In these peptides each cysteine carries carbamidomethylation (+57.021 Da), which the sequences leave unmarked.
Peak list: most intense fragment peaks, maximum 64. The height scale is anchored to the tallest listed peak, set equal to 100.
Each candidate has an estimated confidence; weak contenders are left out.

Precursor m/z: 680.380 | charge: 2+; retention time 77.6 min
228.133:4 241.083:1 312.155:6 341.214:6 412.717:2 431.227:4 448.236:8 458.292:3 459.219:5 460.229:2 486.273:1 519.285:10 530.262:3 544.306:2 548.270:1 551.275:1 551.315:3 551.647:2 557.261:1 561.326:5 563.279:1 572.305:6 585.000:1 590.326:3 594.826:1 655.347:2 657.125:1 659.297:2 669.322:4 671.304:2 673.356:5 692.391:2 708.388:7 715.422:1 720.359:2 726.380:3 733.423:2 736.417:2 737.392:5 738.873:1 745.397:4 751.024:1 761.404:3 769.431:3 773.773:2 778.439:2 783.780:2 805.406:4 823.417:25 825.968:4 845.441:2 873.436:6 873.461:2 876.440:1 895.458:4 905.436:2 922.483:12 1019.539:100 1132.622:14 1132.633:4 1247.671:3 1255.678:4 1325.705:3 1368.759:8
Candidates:
* INLPVDFITAEK	high, 99%
Monoisotopic mass: 1358.7446 Da; Neutral mass: 1358.745 Da
Peak assignments:
228.133 4 b2+
241.083 1 unassigned
312.155 6 internal PVD
341.214 6 b3+
412.717 2 unassigned
431.227 4 unassigned
448.236 8 y4+
458.292 3 unassigned
459.219 5 internal PVDF
460.229 2 unassigned
486.273 1 unassigned
519.285 10 unassigned
530.262 3 unassigned
544.306 2 unassigned
548.270 1 unassigned
551.275 1 unassigned
551.315 3 unassigned
551.647 2 unassigned
557.261 1 unassigned
561.326 5 y5+
563.279 1 unassigned
572.305 6 internal PVDFI
585.000 1 unassigned
590.326 3 unassigned
594.826 1 unassigned
655.347 2 unassigned
657.125 1 unassigned
659.297 2 unassigned
669.322 4 unassigned
671.304 2 unassigned
673.356 5 internal PVDFIT
692.391 2 unassigned
708.388 7 y6+
715.422 1 unassigned
720.359 2 unassigned
726.380 3 unassigned
733.423 2 unassigned
736.417 2 unassigned
737.392 5 unassigned
738.873 1 unassigned
745.397 4 unassigned
751.024 1 unassigned
761.404 3 unassigned
769.431 3 unassigned
773.773 2 unassigned
778.439 2 unassigned
783.780 2 unassigned
805.406 4 y7-H2O+
823.417 25 y7+
825.968 4 unassigned
845.441 2 unassigned
873.436 6 unassigned
873.461 2 unassigned
876.440 1 unassigned
895.458 4 unassigned
905.436 2 unassigned
922.483 12 y8+
1019.539 100 y9+
1132.622 14 y10+
1132.633 4 unassigned
1247.671 3 unassigned
1255.678 4 unassigned
1325.705 3 unassigned
1368.759 8 unassigned

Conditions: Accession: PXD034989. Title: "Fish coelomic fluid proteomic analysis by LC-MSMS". Peptides were generated by digestion with trypsin. Which instrument? timsTOF Pro.